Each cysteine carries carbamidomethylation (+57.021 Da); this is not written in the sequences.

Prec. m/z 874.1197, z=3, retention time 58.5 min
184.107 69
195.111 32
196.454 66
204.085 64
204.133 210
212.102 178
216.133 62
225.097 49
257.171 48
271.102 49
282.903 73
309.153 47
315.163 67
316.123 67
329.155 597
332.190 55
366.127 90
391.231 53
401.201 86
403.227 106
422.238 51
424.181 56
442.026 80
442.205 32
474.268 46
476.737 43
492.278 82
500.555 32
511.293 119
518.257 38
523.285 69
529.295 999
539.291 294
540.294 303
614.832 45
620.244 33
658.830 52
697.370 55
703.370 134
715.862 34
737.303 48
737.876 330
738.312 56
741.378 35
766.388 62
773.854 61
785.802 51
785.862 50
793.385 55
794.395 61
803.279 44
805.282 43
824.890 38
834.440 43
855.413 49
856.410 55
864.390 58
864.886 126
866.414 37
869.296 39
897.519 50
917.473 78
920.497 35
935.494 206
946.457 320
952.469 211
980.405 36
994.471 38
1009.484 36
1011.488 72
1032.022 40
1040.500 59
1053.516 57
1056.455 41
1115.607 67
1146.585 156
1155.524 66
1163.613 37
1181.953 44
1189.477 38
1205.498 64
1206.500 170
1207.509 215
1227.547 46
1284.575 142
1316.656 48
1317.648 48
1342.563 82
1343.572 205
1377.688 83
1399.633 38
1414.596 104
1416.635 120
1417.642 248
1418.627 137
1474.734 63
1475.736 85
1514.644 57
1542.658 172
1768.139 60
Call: GGNSKPPPVTPNPPNLTPNPDPPTSK, strong, 90%
Mods: none; Calculated monoisotopic mass: 2619.3293 Da; Error: +3.0 ppm; Protein's organism: Sparus aurata; Neutral mass: 2619.337 Da
Peak labels:
m/z 529.295: y5
m/z 737.876: y14++
m/z 952.469: y9
m/z 935.494: b10
m/z 1146.585: b12
m/z 1475.736: y14 M+1
m/z 1377.688: y13
m/z 492.278: internal PPPVT
m/z 917.473: b10-H2O
m/z 523.285: internal PPNLT
m/z 316.123: b4
m/z 1474.734: y14
m/z 216.133: y2-H2O
m/z 1053.516: y10
m/z 424.181: internal PNPD
m/z 391.231: internal PPPV
m/z 422.238: internal PPNL
m/z 855.413: y8
m/z 309.153: internal PNP
m/z 476.737: y9++
m/z 834.440: b9
m/z 1032.022: y20-NH3++
m/z 518.257: y10-H2O++
m/z 741.378: y7

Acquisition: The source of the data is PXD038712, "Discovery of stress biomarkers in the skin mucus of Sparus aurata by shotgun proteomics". Sample species: Sparus aurata. Sample conditions: material: skin mucus; treatment: hypoxia. Digestion of the proteins employed trypsin. Recorded on Q Exactive.